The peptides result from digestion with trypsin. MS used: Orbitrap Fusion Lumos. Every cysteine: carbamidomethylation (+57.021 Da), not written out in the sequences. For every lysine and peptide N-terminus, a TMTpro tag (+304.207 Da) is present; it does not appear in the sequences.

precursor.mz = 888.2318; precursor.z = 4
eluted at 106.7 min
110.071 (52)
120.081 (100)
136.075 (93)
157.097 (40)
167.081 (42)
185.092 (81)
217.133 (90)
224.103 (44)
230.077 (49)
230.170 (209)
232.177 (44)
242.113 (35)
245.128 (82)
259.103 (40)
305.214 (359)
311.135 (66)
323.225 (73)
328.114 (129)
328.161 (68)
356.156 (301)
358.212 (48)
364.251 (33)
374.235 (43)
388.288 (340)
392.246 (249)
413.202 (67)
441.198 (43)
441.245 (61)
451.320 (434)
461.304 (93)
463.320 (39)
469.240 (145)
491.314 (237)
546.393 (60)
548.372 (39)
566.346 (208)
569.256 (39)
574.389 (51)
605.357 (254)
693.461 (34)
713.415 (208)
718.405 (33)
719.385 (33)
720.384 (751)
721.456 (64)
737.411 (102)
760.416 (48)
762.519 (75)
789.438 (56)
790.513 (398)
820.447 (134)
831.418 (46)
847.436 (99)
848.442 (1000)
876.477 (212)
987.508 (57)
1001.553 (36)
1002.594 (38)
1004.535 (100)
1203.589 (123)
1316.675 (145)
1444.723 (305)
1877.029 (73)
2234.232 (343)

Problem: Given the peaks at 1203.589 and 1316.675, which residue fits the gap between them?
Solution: It works out to 113.086, which fits leucine or isoleucine (L/I) (residue mass 113.084).

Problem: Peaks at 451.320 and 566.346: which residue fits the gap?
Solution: The peaks are 115.026 apart, matching aspartate (D) with residue mass 115.027.

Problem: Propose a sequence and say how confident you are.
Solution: SVNDQPSGNLPFLKPDDIQYFDK [99%]

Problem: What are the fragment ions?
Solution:
- imm. F, 120.081
- imm. Y, 136.075
- internal-PS-CO, 157.097
- internal-PS-H2O, 167.081
- internal-PS, 185.092
- internal-PF-CO, 217.133
- internal-PSG-H2O, 224.103
- internal-ND, 230.077
- internal-PSG, 242.113
- internal-PF, 245.128
- internal-SGN, 259.103
- whole tag, 305.214
- internal-PDD, 328.114
- internal-PSGN, 356.156
- internal-LPF, 358.212
- a1, 364.251
- b1, 392.246
- internal-PDDI, 441.198
- y1, 451.320
- a2, 463.320
- internal-PSGNL, 469.240
- b2, 491.314
- internal-LK, 546.393
- y2, 566.346
- internal-PDDIQ, 569.256
- b3, 605.357
- internal-FLK, 693.461
- y3, 713.415
- b4, 720.384
- internal-KPDD, 760.416
- internal-PFLK, 790.513
- a5, 820.447
- b5-NH3, 831.418
- b5, 848.442
- y4, 876.477
- y5-NH3, 987.508
- internal-PFLKPD, 1002.594
- y5, 1004.535
- b9, 1203.589
- b10, 1316.675
- y9, 1444.723
- y10, 1877.029
- y13, 2234.232

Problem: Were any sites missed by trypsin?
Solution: The peptide contains none.